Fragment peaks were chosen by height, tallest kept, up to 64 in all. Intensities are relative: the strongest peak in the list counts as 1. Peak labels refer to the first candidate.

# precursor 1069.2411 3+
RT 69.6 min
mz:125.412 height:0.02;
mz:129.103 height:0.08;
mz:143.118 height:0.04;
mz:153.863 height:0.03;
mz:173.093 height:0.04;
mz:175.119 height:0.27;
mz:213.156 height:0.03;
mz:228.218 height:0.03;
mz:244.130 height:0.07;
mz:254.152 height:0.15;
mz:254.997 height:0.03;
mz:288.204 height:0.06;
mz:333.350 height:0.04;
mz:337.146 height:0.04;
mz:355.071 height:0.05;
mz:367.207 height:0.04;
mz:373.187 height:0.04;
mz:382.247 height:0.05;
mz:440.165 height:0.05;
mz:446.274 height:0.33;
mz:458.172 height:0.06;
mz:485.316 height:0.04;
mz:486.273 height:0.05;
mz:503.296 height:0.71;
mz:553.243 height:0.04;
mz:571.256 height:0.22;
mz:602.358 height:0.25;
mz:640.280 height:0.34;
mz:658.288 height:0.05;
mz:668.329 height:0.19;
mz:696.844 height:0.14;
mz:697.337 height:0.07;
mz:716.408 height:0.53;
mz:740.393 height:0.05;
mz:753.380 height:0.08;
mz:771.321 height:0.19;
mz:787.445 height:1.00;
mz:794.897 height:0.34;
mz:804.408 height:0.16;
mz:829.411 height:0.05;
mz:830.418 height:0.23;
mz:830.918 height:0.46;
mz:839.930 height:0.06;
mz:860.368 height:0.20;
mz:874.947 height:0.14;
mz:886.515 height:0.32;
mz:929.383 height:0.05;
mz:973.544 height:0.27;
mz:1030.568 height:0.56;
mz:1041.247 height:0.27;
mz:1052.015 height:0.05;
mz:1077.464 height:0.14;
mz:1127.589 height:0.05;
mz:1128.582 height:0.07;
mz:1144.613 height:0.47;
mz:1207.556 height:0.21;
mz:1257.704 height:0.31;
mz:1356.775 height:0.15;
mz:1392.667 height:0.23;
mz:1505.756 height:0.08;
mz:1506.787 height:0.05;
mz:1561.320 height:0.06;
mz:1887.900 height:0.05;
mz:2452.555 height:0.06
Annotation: 175.119: y1 | 288.204: y2 | 446.274: y4 | 503.296: y5 | 716.408: y7 | 787.445: y8 | 886.515: y9 | 973.544: y10 | 1030.568: y11 | 1144.613: y12 | 1257.704: y13 | 1356.775: y14 | 486.273: y5-NH3 | 1127.589: y12-NH3 | 173.093: int(TA) | 244.130: int(TAA)
Peptide call: GELC[Carbamidomethyl]LSMASFLKGITAAVVINGSVANVGGTLR, 90%
Modifications: carbamidomethylation on C4
Molecular formula: C139H237N39O43S2
Calculated mass: 3204.6999 Da
Precursor error: +0.5 ppm
Share of listed intensity explained: 49%
Bond coverage: 12 of 31
Protein: Acyl-coenzyme A thioesterase 1 (ACOT1, Q86TX2)
Location: 235-266

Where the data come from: Origin (species): Homo sapiens. The technique used to fragment the peptides was HCD.